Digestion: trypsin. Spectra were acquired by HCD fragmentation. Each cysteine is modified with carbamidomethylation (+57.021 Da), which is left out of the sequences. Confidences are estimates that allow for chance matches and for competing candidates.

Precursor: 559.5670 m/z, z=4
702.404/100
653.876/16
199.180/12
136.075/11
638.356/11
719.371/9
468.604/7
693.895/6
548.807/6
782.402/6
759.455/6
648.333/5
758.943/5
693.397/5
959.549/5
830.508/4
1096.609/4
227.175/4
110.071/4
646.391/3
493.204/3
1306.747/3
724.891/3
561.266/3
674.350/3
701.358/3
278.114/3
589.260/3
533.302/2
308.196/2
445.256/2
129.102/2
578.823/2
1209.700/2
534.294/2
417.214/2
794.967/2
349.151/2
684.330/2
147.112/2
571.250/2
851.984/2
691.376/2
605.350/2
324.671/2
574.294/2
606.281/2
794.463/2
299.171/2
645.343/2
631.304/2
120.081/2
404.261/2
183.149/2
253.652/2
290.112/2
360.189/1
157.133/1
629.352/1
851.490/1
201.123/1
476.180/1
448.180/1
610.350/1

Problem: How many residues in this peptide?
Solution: 20 residues.

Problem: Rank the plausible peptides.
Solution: LLGSYNALPPLHEALLERTK (confidence 99%)

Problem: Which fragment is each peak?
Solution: [(110.071, "immonium H"), (129.102, "y1-H2O"), (136.075, "immonium Y"), (147.112, "y1"), (199.180, "a2"), (227.175, "b2"), (278.114, "internal YN"), (299.171, "internal NAL"), (308.196, "internal LPP"), (349.151, "internal YNA"), (404.261, "y3"), (445.256, "internal PPLH"), (468.604, "y12 3+"), (533.302, "y4"), (534.294, "b5"), (548.807, "y9 2+"), (574.294, "internal PPLHE"), (605.350, "y10 2+"), (631.304, "b6-NH3"), (646.391, "y5"), (648.333, "b6"), (653.876, "y11 2+"), (691.376, "a7"), (693.397, "y12-H2O 2+"), (693.895, "y12-NH3 2+"), (701.358, "b7-H2O"), (702.404, "y12 2+"), (719.371, "b7"), (758.943, "y13 2+"), (794.463, "y14 2+"), (794.967, "y14 2+ iso1"), (830.508, "y7"), (851.490, "y15 2+"), (851.984, "b16 2+"), (959.549, "y8"), (1096.609, "y9"), (1209.700, "y10"), (1306.747, "y11")]

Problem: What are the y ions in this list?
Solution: y1, y3, y4, y5, y7, y8, y9, y10, y11, y12, y13, y14 and y15.

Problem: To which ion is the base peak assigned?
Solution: Peak at m/z 702.404, assigned y12 2+: the last 12 residues (PPLHEALLERTK), charge 2+.

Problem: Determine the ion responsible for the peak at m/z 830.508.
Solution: m/z 830.508 represents y7, namely the last 7 residues (ALLERTK), charge 1+.

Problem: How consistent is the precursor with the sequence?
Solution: The error is -1.5 ppm relative to the theoretical m/z of 559.5679.